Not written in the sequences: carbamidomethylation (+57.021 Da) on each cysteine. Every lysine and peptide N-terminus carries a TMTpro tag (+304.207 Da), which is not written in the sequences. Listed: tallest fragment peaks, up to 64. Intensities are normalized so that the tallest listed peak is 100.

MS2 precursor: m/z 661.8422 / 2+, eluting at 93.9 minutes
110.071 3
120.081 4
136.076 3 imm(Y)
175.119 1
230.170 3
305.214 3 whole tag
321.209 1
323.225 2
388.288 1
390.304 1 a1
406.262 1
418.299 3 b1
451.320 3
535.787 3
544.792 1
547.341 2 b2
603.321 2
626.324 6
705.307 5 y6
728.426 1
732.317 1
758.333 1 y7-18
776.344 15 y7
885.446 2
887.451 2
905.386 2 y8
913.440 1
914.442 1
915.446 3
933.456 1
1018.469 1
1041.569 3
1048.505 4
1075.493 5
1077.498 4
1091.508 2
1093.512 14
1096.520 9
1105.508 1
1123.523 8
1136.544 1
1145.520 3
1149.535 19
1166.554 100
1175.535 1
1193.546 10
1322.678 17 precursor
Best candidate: LEASITEYA + a sodium ion in place of a proton (+21.982 Da) (site open) (confidence 35%)

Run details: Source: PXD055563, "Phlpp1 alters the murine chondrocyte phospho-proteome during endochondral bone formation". Taxon: Mus musculus. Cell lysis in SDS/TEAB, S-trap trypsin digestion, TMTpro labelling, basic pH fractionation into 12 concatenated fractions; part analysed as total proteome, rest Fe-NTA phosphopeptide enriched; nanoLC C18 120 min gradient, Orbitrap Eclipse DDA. Recorded for this sample: material: chondrocytes; extract: total protein (unenriched); fraction: 07. Proteolytic enzyme: trypsin.